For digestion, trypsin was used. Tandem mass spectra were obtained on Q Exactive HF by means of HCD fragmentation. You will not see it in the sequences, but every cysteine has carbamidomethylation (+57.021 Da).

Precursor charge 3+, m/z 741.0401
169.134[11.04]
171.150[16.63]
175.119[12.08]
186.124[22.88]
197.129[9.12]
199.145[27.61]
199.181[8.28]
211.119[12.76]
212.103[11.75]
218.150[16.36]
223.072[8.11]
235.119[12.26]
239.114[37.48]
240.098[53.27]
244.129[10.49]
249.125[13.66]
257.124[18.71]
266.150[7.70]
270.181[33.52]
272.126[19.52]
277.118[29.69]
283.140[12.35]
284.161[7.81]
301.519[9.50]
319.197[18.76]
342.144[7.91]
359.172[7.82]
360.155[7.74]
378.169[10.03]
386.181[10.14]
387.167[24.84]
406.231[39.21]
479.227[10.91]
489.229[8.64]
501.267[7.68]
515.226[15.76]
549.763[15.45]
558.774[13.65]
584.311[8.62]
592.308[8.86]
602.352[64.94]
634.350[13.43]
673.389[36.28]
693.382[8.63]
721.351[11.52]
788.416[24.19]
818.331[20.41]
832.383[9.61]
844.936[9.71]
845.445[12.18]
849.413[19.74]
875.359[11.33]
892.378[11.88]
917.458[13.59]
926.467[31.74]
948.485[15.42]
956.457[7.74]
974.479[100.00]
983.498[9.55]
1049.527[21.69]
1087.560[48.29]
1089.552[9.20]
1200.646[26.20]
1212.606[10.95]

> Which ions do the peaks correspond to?
169.134: int. PV-CO; 186.124: int. GK; 197.129: int. PV; 218.150: y2; 239.114: b2-H2O; 240.098: b2-NH3; 249.125: int. FE-CO; 257.124: b2; 266.150: int. PVS-H2O; 277.118: int. FE; 284.161: int. PVS; 319.197: y3; 360.155: int. FET-H2O; 378.169: int. FET; 386.181: b3-H2O; 387.167: b3-NH3; 406.231: y4; 479.227: y10-NH3(2+); 515.226: b4-H2O; 558.774: b10-H2O(2+); 592.308: y12-NH3(2+); 602.352: y6; 673.389: y7; 693.382: y14(2+); 788.416: y8; 818.331: b7-H2O; 844.936: y17(2+); 845.445: y17(2+) 13C; 875.359: b8-H2O; 917.458: y9; 974.479: y10; 1087.560: y11; 1200.646: y12

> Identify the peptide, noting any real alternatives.
QQFETSDGKLLGEDAPVSTAK, high

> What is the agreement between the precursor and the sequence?
Taking 741.0376 as the calculated m/z, the error equals +3.4 ppm.

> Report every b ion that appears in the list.
b2.

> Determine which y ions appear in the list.
y2, y3, y4, y6, y7, y8, y9, y10, y11, y12, y14 and y17.